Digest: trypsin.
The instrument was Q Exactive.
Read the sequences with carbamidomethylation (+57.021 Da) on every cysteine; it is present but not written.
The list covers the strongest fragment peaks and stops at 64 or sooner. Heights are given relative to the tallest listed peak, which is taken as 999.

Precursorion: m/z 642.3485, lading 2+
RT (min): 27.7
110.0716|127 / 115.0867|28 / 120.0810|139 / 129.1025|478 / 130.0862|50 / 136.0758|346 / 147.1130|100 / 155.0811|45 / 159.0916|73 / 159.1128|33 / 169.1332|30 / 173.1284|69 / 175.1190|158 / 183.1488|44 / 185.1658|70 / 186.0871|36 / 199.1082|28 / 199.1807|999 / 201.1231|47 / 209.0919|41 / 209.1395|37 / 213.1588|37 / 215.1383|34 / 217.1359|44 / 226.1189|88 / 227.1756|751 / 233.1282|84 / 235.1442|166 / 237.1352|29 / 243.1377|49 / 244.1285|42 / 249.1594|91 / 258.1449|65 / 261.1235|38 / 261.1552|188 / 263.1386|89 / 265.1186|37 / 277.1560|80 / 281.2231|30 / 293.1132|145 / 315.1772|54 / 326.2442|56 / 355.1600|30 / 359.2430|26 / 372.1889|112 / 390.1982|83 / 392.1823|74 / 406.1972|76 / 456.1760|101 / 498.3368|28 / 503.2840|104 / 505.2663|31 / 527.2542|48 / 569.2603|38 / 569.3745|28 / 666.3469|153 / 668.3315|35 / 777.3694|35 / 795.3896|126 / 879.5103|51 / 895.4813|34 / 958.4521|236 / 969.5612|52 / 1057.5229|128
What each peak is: {"147.11": "y1", "261.16": "y2", "390.20": "y3", "503.28": "y4", "666.35": "y5", "795.39": "y6", "958.45": "y7", "1057.52": "y8", "227.18": "b2", "326.24": "b3", "129.10": "y1-18", "130.09": "y1-17", "244.13": "y2-17", "372.19": "y3-18", "199.18": "a2", "185.17": "LV-28 internal", "213.16": "LV internal", "235.14": "VY-28 internal", "249.16": "YL-28 internal", "263.14": "VY internal", "265.12": "YE-28 internal", "277.16": "YL internal", "293.11": "YE internal", "392.18": "VYE internal", "406.20": "EYL internal", "456.18": "YEY internal", "505.27": "LVYE internal", "569.26": "YEYL internal", "136.08": "immonium Y"}
Plausible peptides:
1. LLVYEYLENK [98%]
Formula: C61H94N12O18
Explained intensity: 73%
Cleavages seen: 8 of 9
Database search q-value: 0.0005
Order not fixed by the main ion series: none